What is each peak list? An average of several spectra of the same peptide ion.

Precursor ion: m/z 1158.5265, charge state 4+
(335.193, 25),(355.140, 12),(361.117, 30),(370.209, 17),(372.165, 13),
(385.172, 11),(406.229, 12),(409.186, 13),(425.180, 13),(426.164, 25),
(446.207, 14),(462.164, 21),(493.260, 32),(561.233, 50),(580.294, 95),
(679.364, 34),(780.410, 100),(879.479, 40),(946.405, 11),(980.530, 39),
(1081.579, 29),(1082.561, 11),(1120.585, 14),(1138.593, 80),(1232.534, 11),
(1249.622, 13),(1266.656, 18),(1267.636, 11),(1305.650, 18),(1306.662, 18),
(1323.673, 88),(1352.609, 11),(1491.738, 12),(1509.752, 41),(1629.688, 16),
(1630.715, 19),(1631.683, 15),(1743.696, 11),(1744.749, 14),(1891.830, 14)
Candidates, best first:
1. VTNMDPADTATYYC[Carbamidomethyl]ARDMIFNFYFDVWGQGTTVTVSSASTK [0.90]
PTMs: carbamidomethylation on C14
Formula: C205H300N50O67S3
Theoretical neutral mass: 4630.0767 Da
Peak assignments:
335.19: y3
406.23: y4
493.26: y5
580.29: y6
679.36: y7
780.41: y8
879.48: y9
980.53: y10
1081.58: y11
1138.59: y12
1266.66: y13
1323.67: y14
1509.75: y15
446.21: b4
561.23: b5
1120.59: y12-H2O
1249.62: y13-NH3
1305.65: y14-H2O
1306.66: y14-NH3
1491.74: y15-H2O
361.12: int. NMD
372.17: int. WGQ
385.17: int. PADT
409.19: int. FNF
425.18: int. NFY
426.16: int. YFD
462.16: int. TNMD

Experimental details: How were the ions fragmented? By HCD.